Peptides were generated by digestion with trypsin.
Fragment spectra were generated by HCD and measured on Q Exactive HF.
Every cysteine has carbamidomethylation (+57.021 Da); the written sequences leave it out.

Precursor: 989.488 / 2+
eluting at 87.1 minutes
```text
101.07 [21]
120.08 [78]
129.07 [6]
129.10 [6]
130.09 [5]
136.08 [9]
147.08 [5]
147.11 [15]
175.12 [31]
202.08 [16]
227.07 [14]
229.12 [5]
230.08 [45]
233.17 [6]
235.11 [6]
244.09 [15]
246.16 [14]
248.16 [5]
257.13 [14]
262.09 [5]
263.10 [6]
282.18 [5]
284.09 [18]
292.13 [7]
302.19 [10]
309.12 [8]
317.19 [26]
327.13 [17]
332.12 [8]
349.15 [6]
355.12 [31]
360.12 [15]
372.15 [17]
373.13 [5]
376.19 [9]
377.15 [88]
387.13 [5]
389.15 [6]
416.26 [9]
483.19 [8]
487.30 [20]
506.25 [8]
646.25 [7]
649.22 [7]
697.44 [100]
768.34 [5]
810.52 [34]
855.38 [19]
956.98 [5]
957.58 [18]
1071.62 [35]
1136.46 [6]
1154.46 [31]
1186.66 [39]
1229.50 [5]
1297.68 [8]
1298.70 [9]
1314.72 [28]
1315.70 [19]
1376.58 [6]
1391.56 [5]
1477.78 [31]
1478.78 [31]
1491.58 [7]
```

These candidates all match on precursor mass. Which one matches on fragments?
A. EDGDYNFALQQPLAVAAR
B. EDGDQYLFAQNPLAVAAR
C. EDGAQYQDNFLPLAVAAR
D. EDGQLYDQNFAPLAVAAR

Choice C, EDGAQYQDNFLPLAVAAR.

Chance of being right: 0.99
Fragment ions:
101.07 Imm-Q
120.08 Imm-F
129.07 int. GA
136.08 Imm-Y
175.12 y1
202.08 int. DN-CO
227.07 b2-H2O
230.08 int. DN
244.09 int. QD
246.16 y2
257.13 int. GAQ
282.18 int. PLA
284.09 b3-H2O
292.13 int. QY
317.19 y3
355.12 b4-H2O
372.15 int. DGAQ
373.13 b4
377.15 int. DNF
416.26 y4
483.19 b5-H2O
487.30 y5
646.25 b6-H2O
697.44 y7
810.52 y8
957.58 y9
1071.62 y10
1186.66 y11
1297.68 y12-NH3
1298.70 y12-NH3 iso1
1314.72 y12
1477.78 y13
1478.78 y13 iso1